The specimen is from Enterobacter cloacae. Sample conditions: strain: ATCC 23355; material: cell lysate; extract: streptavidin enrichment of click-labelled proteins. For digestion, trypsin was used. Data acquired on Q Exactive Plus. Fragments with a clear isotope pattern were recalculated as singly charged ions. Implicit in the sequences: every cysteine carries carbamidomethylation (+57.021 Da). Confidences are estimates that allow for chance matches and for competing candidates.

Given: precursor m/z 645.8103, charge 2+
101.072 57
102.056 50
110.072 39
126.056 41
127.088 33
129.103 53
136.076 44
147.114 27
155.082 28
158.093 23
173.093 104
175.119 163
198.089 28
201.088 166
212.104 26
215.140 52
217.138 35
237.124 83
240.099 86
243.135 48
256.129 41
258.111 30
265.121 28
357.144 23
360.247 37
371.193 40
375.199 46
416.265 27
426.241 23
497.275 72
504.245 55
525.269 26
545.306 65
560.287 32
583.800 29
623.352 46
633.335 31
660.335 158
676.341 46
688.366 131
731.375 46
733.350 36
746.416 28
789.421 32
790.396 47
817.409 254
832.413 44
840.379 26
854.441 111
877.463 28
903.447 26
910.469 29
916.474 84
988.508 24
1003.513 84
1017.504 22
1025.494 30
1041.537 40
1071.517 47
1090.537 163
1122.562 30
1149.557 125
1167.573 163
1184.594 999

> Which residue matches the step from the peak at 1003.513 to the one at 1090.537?
The residue matching the gap of 87.024 is serine (S), residue mass 87.032.

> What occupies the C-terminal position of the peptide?
Arginine, symbol R.

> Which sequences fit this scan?
AESSVELAEAER (prob. 99%)

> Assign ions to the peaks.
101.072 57 unknown
102.056 50 immonium E
110.072 39 unknown
126.056 41 unknown
127.088 33 unknown
129.103 53 unknown
136.076 44 unknown
147.114 27 unknown
155.082 28 unknown
158.093 23 y1-17
173.093 104 a2
175.119 163 y1
198.089 28 unknown
201.088 166 b2
212.104 26 unknown
215.140 52 unknown
217.138 35 unknown
237.124 83 unknown
240.099 86 unknown
243.135 48 unknown
256.129 41 unknown
258.111 30 unknown
265.121 28 unknown
357.144 23 b4-18
360.247 37 unknown
371.193 40 unknown
375.199 46 y3
416.265 27 unknown
426.241 23 unknown
497.275 72 unknown
504.245 55 y4
525.269 26 unknown
545.306 65 unknown
560.287 32 unknown
583.800 29 unknown
623.352 46 unknown
633.335 31 unknown
660.335 158 unknown
676.341 46 unknown
688.366 131 y6
731.375 46 unknown
733.350 36 unknown
746.416 28 unknown
789.421 32 unknown
790.396 47 unknown
817.409 254 y7
832.413 44 unknown
840.379 26 unknown
854.441 111 unknown
877.463 28 unknown
903.447 26 unknown
910.469 29 unknown
916.474 84 y8
988.508 24 unknown
1003.513 84 y9
1017.504 22 unknown
1025.494 30 unknown
1041.537 40 unknown
1071.517 47 unknown
1090.537 163 y10
1122.562 30 unknown
1149.557 125 unknown
1167.573 163 unknown
1184.594 999 unknown

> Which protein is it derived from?
RecBCD enzyme subunit RecB (recB, A0A330G9T5), residues 783 to 794; it is shared, with other genes numbering 1.